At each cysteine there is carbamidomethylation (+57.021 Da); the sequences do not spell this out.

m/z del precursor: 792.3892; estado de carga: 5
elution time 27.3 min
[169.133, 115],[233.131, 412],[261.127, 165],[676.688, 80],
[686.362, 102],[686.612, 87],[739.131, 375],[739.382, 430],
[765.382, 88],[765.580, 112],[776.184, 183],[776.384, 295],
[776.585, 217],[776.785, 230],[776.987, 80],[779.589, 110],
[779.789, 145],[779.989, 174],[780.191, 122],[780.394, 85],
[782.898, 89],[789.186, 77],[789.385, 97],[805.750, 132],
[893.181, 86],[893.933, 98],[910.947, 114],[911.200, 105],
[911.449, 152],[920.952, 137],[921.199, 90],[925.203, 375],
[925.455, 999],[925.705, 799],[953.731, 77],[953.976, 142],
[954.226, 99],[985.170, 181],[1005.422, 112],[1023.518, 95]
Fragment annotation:
y16 3+ 676.69
y24 3+ 985.17
y25 3+ +D 1023.52
b2 +M[Oxidation]L 261.13
b9 1005.42
a2 233.13
prec-CH4SO 5+ 779.59
prec-CH4SO 5+ M+1 779.79
prec-CH4SO 5+ M+2 779.99
prec-CH4SO 5+ M+3 780.19
Best candidate: M[Oxidation]LGGEEEKDPDAQKKEEERQEALRQQEEERKAK
P(correct): 0.60
Neutral mass: 3956.910 Da

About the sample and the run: Taxonomy: Homo sapiens. Conditions of this sample: clinical group: histologically normal; time: adult; material: frontal cortex; extract: basic reversed-phase peptide fractionation; method: basic reversed-phase fractionation, LTQ Orbitrap Elite; fraction: 06. Proteolysis was carried out with trypsin. Fragmentation technique: HCD.